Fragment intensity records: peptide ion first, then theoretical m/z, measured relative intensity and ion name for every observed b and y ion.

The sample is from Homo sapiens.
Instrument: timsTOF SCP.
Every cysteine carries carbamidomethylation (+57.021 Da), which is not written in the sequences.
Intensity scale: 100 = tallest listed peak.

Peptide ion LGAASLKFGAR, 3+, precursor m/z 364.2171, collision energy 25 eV
• 246.156: 48 y2
• 289.674: 52 y5++
• 425.251: 39 y8++
• 450.246: 73 y4
• 489.280: 45 y10++
• 578.341: 100 y5
• 691.425: 31 y6
• 778.457: 42 y7
• 849.494: 45 y8

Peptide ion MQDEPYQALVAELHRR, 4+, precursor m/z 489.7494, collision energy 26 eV
• 260.106: 32 b2
• 291.185: 30 y4++
• 331.220: 21 y2
• 375.133: 30 b3
• 391.225: 33 y6++
• 440.759: 39 y7++
• 497.301: 32 y8++
• 504.176: 31 b4
• 532.820: 100 y9++
• 596.849: 32 y10++
• 601.229: 27 b5
• 678.381: 15 y11++
• 764.292: 11 b6
• 781.443: 10 y6

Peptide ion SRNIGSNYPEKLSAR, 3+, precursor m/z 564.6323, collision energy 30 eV
• 244.140: 50 b2
• 246.156: 43 y2
• 333.188: 83 y3
• 358.183: 40 b3
• 365.186: 57 b7++
• 400.735: 62 y7++
• 446.272: 70 y4
• 471.267: 46 b4
• 482.267: 75 y8++
• 528.289: 46 b5
• 574.367: 74 y5
• 611.315: 31 y11++
• 615.321: 66 b6
• 680.354: 36 b12++
• 703.410: 73 y6
• 729.364: 59 b7
• 800.462: 100 y7
• 892.427: 34 b8
• 963.526: 20 y8

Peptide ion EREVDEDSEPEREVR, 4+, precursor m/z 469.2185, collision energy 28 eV
• 274.187: 23 y2
• 280.169: 20 y4++
• 286.151: 66 b2
• 315.148: 25 b5++
• 393.217: 100 y6++
• 403.230: 27 y3
• 415.194: 46 b3
• 437.183: 4 b7++
• 457.738: 39 y7++
• 501.254: 90 y8++
• 514.262: 36 b4
• 558.768: 50 y9++
• 623.289: 60 y10++
• 629.289: 72 b5
• 680.802: 14 y11++
• 688.374: 16 y5
• 730.337: 10 y12++
• 758.332: 10 b6
• 873.358: 21 b7
• 914.469: 13 y7

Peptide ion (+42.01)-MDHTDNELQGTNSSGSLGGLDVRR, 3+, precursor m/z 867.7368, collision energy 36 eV
• 289.085: 67 b2
• 358.214: 91 y6++
• 386.725: 63 y7++
• 426.144: 100 b3
• 430.288: 56 y3
• 443.267: 43 y8++
• 486.783: 29 y9++
• 527.192: 59 b4
• 558.810: 55 y11++
• 592.238: 19 b10++
• 602.326: 41 y12++
• 642.219: 18 b5
• 658.399: 43 y5
• 659.347: 55 y13++
• 709.871: 81 y14++
• 715.421: 45 y6
• 738.382: 48 y15++
• 756.262: 90 b6
• 772.442: 49 y7
• 802.411: 51 y16++
• 858.953: 65 y17++
• 885.304: 8 b7
• 885.526: 25 y8
• 923.474: 53 y18++
• 980.496: 80 y19++
• 998.388: 53 b8
• 1038.009: 30 y20++
• 1088.533: 43 y21++
• 1116.612: 17 y11
• 1126.447: 41 b9
• 1214.576: 52 y23++

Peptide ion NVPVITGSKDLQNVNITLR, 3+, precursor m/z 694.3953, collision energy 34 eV
• 214.119: 43 b2
• 288.203: 37 y2
• 311.171: 48 b3
• 358.227: 53 y6++
• 389.251: 52 y3
• 410.240: 17 b4
• 502.335: 39 y4
• 616.378: 49 y5
• 624.372: 5 b6
• 626.848: 41 b12++
• 657.380: 27 y11++
• 681.393: 4 b7
• 683.870: 28 b13++
• 700.896: 29 y12++
• 715.446: 57 y6
• 729.407: 60 y13++
• 779.931: 100 y14++
• 829.489: 23 y7
• 836.473: 92 y15++
• 886.007: 27 y16++
• 897.491: 17 b17++
• 934.534: 74 y17++
• 957.548: 29 y8
• 1070.632: 10 y9
• 1185.659: 21 y10
• 1313.754: 14 y11

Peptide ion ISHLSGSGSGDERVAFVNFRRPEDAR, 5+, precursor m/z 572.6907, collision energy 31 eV
• 246.156: 98 y2
• 338.182: 100 b3
• 361.183: 37 y3
• 451.266: 20 b4
• 587.278: 44 y5
• 739.373: 31 b8
• 800.889: 42 b16++
• 931.493: 57 y15++
• 1160.592: 32 y9

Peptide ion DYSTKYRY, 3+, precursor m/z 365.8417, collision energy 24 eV
• 315.174: 8 y4++
• 338.182: 70 y2
• 365.698: 100 y5++
• 409.214: 60 y6++
• 501.246: 46 y3
• 595.272: 27 b5
• 629.341: 62 y4

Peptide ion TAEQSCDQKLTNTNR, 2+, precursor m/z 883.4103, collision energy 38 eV
• 390.210: 76 y3
• 430.193: 56 b4
• 504.252: 63 y4
• 605.300: 100 y5
• 718.384: 49 y6
• 792.283: 69 b7
• 1048.436: 65 b9
• 1376.611: 10 b12